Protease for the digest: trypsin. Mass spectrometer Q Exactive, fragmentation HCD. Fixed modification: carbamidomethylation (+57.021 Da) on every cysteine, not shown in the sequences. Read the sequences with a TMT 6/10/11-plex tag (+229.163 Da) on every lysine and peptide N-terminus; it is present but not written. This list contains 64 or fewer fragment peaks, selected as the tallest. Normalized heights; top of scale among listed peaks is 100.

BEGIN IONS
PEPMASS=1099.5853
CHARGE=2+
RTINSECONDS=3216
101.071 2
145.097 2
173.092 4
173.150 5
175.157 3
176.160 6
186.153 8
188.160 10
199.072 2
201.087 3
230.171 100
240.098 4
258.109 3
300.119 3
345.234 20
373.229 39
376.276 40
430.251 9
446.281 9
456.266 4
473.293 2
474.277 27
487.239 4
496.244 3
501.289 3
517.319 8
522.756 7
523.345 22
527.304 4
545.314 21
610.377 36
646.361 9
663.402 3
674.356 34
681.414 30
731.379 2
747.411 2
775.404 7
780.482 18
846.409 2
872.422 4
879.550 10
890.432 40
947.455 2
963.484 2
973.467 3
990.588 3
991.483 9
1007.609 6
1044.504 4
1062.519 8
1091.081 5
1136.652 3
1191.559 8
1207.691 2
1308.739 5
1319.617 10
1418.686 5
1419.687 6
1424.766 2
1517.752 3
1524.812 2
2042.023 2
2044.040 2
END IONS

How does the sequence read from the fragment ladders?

Precursor m/z = 1099.5853, charge = 2+, neutral mass = 2197.156 Da.

The y series goes from the C-terminus, and its starting value is water plus a proton (19.018):
y1 376.276: +357.258 = K(+229.16)
y2 523.345: +147.069 = F
y3 610.377: +87.032 = S
y4 681.414: +71.037 = A
y5 780.482: +99.068 = V
y6 879.550: +99.068 = V
y7 1007.609: +128.059 = Q
y8 1136.652: +129.043 = E
y9 1207.691: +71.039 = A
y10 1308.739: +101.048 = T
y12 1524.812: +216.073 = a gap that fits D + T, or E + S (order open)
End of the y ladder to MH+: 673.35 = residues not identified by this step

In the b series, reading runs from the N-terminus and begins at a proton (1.007):
b1 373.229: +372.222 = E(+14.02) with the terminal +229.16
b2 474.277: +101.048 = T
b3 545.314: +71.037 = A
b4 674.356: +129.042 = E
b5 775.404: +101.048 = T
b6 890.432: +115.028 = D
b7 991.483: +101.051 = T
b8 1062.519: +71.036 = A
b9 1191.559: +129.040 = E
b10 1319.617: +128.058 = Q
b11 1418.686: +99.069 = V
b12 1517.752: +99.066 = V

Peptide: E[+14.0157]TAETDTAEQVVASFK | calculated mass: 2197.152 Da.

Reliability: 90%
Interpreted peaks:
230.171 intact tag
890.432 b6
376.276 y1
373.229 b1
610.377 y3
674.356 b4
681.414 y4
474.277 b2
523.345 y2
545.314 b3
345.234 a1
780.482 y5
879.550 y6
1319.617 b10
991.483 b7
646.361 y10-NH3²⁺
446.281 a2
1191.559 b9
1062.519 b8
517.319 a3
775.404 b5
1419.687 b11 13C
1007.609 y7
1418.686 b11
1308.739 y10
1091.081 precursor-NH3²⁺
456.266 b2-H2O
240.098 int EQ-H2O
173.092 int TA
872.422 b6-H2O
527.304 b3-H2O
1044.504 b8-H2O
201.087 int AE
663.402 y4-H2O
258.109 int EQ
990.588 y7-NH3
973.467 b7-H2O
1517.752 b12
1136.652 y8
101.071 imm Q
1207.691 y9
747.411 a5
145.097 int TA-CO
963.484 a7
1524.812 y12